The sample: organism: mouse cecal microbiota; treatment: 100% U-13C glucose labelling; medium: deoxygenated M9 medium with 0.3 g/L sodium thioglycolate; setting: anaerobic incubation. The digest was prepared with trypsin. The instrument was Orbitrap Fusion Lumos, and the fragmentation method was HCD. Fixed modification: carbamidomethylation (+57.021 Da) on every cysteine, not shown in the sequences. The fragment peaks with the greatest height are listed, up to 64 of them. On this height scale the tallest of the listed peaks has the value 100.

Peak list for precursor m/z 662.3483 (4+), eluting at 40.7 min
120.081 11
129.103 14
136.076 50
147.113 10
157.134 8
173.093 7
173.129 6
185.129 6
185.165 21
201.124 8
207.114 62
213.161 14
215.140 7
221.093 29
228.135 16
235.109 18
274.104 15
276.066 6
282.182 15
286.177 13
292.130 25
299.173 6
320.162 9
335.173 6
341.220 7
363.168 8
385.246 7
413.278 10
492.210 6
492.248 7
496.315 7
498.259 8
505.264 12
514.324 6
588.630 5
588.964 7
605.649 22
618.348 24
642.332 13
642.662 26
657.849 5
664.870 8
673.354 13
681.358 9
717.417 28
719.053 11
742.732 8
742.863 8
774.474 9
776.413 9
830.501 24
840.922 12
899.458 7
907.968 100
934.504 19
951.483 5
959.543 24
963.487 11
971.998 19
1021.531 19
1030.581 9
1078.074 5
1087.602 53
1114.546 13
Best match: YGVTAIVQPGGSIRDEDSIKVANEK
Est. probability: 90%
Formula: C114H188N32O40; Monoisotopic mass: 2645.3661 Da; Precursor mass error: -0.7 ppm; Intensity explained: 38%; Cleavages seen: 8 of 24; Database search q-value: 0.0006; Residues the ladder does not order: Y1-G2, P9-E24
Labelled peaks: 907.968 -> y17^2; 136.076 -> imm Y; 221.093 -> b2; 605.649 -> y17^3; 1021.531 -> y19^2; 971.998 -> y18^2; 129.103 -> y1-H2O; 286.177 -> internal-TAI; 963.487 -> y18-NH3^2; 719.053 -> y20^3; 147.113 -> y1; 776.413 -> y22^3; 681.358 -> y19^3; 320.162 -> b3; 742.732 -> y21^3; 492.248 -> b5; 341.220 -> internal-IVQ; 899.458 -> y17-NH3^2; 385.246 -> internal-VTAI; 657.849 -> parent-H2O^4; 1078.074 -> y20^2
Apparently also in the isolation window: AYGAELVLTEGAK (2+, m/z 661.35): 235.109 -> b2; 292.130 -> b3; 363.168 -> b4; 492.210 -> b5; 505.264 -> y5; 618.348 -> y6; 717.417 -> y7; 830.501 -> y8; 959.543 -> y9; 1030.581 -> y10; 1087.602 -> y11